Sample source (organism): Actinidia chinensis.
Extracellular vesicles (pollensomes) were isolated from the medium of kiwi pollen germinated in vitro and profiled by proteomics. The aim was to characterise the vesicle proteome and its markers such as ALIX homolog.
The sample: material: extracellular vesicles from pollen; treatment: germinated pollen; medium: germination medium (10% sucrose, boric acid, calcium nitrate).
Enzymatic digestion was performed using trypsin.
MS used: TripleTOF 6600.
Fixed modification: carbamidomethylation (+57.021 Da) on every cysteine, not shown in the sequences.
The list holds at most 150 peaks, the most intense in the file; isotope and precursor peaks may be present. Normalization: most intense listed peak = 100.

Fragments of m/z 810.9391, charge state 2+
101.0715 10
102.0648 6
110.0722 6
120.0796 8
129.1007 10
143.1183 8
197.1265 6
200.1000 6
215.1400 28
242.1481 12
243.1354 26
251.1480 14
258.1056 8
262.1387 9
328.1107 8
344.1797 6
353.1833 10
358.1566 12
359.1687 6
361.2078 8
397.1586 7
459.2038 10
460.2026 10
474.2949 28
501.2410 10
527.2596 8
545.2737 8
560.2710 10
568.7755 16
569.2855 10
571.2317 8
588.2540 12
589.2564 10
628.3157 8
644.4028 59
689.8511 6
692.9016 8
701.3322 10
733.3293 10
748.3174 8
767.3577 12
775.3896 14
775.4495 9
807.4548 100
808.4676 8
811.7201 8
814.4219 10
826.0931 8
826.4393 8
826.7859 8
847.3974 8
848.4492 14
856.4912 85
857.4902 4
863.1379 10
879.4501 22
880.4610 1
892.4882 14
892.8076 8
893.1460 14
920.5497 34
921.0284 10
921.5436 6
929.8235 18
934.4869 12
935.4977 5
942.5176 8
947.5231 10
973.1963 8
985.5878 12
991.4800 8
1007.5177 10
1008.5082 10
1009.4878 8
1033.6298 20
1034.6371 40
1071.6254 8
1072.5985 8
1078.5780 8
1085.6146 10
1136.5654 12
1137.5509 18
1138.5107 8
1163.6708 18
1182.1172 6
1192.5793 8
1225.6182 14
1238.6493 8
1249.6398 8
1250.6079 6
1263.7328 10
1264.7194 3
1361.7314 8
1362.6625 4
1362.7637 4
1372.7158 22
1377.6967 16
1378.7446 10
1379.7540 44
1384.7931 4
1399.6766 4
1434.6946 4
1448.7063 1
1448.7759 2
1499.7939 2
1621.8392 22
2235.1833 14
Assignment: LEDTELIYGILVDK
Conf.: 0.99
Mods: none; Precursor neutral mass: 1619.864 Da; Residues the ladder does not order: L1-E2, G9-I10, D13-K14
Peak annotations: 129.1007 is y1-H2O+; 215.1400 is a2+; 243.1354 is b2+; 262.1387 is y2+; 344.1797 is y3-NH3+; 358.1566 is b3+; 361.2078 is y3+; 459.2038 is b4+; 474.2949 is y4+; 588.2540 is b5+; 644.4028 is y6+; 701.3322 is b6+; 807.4548 is y7+; 814.4219 is b7+; 920.5497 is y8+; 1033.6298 is y9+; 1263.7328 is y11+; 1361.7314 is y12-NH3+; 1378.7446 is y12+